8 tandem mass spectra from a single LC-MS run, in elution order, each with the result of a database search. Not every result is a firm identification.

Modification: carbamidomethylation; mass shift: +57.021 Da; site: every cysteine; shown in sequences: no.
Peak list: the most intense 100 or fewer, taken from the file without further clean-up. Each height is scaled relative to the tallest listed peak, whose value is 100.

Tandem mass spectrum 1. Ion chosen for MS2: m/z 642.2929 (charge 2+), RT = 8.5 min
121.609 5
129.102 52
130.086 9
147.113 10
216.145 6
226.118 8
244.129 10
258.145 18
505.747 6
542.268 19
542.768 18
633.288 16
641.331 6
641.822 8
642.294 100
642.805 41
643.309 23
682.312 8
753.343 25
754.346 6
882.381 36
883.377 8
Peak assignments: no ion series assigned
Top candidate: none found

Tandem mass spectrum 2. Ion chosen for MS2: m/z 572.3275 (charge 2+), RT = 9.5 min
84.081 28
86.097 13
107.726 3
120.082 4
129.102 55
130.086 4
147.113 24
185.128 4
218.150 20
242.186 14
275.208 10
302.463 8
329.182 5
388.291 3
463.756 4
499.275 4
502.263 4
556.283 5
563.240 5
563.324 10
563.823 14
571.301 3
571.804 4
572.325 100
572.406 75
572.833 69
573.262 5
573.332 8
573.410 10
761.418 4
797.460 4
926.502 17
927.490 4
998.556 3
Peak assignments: no ion series assigned
Top candidate: not identified

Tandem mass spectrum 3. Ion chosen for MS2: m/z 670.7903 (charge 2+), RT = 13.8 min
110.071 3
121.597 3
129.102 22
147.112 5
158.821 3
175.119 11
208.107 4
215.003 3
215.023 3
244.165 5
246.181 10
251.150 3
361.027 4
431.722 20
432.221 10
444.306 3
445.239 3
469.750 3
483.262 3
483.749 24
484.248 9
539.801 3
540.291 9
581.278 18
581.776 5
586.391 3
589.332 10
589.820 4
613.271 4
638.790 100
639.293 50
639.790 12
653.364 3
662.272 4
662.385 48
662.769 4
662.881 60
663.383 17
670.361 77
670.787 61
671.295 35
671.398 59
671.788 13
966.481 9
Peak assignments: no ion series assigned
Top candidate: no peptide assigned

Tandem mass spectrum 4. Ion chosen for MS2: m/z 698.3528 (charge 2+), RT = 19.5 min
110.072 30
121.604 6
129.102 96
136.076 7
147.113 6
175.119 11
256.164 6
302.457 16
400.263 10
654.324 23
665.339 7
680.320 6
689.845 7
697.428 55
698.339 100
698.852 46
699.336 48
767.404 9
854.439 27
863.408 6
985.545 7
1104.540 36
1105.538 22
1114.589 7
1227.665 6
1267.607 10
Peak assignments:
| m/z | ion |
|---|---|
| 110.072 | imm. H |
| 136.076 | imm. Y |
| 175.119 | y1 |
| 654.324 | y6 |
| 689.845 | prec-NH3++ |
| 767.404 | y7 |
| 854.439 | y8 |
| 1104.540 | y10 |
| 1105.538 | y10 isotope |
| 1267.607 | y11 |
Top candidate: KYSYSITGSHPR
How sure: confident

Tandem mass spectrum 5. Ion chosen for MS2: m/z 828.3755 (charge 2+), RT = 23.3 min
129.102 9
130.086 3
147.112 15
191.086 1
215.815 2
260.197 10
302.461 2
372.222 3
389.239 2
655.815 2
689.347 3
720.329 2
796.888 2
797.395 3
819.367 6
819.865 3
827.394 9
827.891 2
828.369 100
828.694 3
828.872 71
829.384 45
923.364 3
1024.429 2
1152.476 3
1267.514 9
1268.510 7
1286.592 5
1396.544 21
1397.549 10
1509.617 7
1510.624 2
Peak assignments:
| m/z | ion |
|---|---|
| 129.102 | y1-H2O |
| 130.086 | y1-NH3 |
| 147.112 | y1 |
| 260.197 | y2 |
| 389.239 | y3 |
| 655.815 | y10++ |
| 720.329 | y11++ |
| 819.367 | prec-H2O++ |
| 819.865 | prec-H2O++ isotope |
| 828.369 | prec++ |
| 828.872 | prec++ isotope |
| 923.364 | b7 |
| 1024.429 | b8 |
| 1152.476 | b9 |
| 1267.514 | b10 |
| 1268.510 | b10 isotope |
| 1396.544 | b11 |
| 1397.549 | b11 isotope |
| 1509.617 | b12 |
| 1510.624 | b12 isotope |
Top candidate: SEEERYETQDEIK
How sure: confident

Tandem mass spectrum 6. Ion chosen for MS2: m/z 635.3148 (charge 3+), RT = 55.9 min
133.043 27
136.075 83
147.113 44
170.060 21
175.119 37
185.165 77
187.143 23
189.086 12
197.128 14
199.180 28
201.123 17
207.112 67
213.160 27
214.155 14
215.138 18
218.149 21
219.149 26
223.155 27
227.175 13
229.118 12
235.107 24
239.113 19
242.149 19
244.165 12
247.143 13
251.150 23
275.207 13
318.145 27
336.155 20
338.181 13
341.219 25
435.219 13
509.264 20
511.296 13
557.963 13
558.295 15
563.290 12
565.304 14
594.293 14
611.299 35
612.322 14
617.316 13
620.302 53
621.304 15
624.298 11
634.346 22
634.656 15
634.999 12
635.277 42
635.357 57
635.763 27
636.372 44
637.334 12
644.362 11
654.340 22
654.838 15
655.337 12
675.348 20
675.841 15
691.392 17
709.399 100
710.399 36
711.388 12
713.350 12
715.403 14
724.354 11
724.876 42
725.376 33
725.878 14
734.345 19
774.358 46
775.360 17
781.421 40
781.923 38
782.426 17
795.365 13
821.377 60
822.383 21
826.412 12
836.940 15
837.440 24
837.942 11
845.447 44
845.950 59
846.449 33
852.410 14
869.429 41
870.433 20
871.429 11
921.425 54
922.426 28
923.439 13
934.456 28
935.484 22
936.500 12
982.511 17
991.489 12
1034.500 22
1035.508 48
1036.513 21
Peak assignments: no ion series assigned
Top candidate: unknown

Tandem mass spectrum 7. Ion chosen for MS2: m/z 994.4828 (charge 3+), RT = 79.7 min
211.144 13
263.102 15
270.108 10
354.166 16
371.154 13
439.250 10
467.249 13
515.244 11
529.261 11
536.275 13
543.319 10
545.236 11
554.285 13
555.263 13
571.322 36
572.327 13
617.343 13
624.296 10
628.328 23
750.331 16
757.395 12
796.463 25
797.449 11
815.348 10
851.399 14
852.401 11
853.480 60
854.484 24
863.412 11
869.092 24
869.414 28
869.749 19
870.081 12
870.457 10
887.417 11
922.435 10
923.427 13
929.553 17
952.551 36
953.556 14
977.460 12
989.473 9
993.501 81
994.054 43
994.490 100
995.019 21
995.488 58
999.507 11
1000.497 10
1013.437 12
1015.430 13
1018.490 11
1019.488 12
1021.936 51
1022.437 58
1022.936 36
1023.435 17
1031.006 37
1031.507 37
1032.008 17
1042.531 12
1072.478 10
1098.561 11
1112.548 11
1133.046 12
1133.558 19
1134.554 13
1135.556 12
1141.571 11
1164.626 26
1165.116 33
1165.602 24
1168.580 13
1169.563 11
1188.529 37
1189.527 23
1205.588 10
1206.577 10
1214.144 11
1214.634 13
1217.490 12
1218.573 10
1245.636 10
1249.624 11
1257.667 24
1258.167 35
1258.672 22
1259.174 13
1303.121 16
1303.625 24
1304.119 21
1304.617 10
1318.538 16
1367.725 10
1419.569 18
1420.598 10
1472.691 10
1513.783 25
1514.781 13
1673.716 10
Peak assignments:
| m/z | ion |
|---|---|
| 543.319 | y5 |
| 1098.561 | b10 |
| 1245.636 | b11 |
Top candidate: YVSSIAFSKDFSNYVLTCSGPDPATVR
How sure: possible
Other candidates: FDIPGDAGFPLNSVYAKPNSPTEADAMR selected as M+1 - unlikely
More than one peptide fits the precursor and some of the fragments.

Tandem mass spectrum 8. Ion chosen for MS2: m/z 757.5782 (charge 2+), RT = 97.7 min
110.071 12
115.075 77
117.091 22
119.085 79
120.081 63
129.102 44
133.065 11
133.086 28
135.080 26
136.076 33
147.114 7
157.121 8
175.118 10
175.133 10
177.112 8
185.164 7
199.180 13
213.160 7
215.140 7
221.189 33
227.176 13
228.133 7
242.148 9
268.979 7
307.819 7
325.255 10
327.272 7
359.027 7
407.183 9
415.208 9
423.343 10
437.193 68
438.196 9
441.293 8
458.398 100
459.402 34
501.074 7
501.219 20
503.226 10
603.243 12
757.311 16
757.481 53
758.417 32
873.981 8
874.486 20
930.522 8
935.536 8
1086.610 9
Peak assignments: no ion series assigned
Top candidate: unidentified

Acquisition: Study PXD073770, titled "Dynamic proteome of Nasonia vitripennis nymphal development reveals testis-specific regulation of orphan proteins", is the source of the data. Sample species: Nasonia vitripennis. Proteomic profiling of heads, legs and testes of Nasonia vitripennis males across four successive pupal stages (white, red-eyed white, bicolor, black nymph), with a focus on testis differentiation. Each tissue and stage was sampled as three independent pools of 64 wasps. The protease used was trypsin. Note that the instrument was Q Exactive HF.